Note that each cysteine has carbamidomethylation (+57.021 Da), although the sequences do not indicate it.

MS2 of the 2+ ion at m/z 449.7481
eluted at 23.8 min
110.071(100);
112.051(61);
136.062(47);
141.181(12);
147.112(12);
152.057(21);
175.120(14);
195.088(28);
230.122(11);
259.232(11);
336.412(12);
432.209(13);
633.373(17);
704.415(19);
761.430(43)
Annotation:
- y1, 175.12
- y5, 633.37
- y6, 704.42
- y7, 761.43
- b2, 195.09
- imm H, 110.07
First choice: HGAPVYVR
Match confidence: secure, 99%
Modified residues: none
Formula: C41H63N13O10
Theoretical neutral mass: 897.4821 Da
Precursor error: -0.5 ppm
From protein: 4-hydroxy-3-methylbut-2-enyl diphosphate reductase (ispH, Q1LFP0)
Location: 29-36
Taxon: Cupriavidus metallidurans
Observed mass: 897.482 Da

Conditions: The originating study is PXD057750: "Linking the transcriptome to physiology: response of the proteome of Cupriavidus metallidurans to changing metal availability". The origin of the sample is Cupriavidus metallidurans CH34. Recorded for this sample: medium: Tris-buffered mineral salt medium with sodium gluconate. Peptides were generated by digestion with trypsin. Spectra were recorded on Orbitrap Exploris 480 using HCD fragmentation.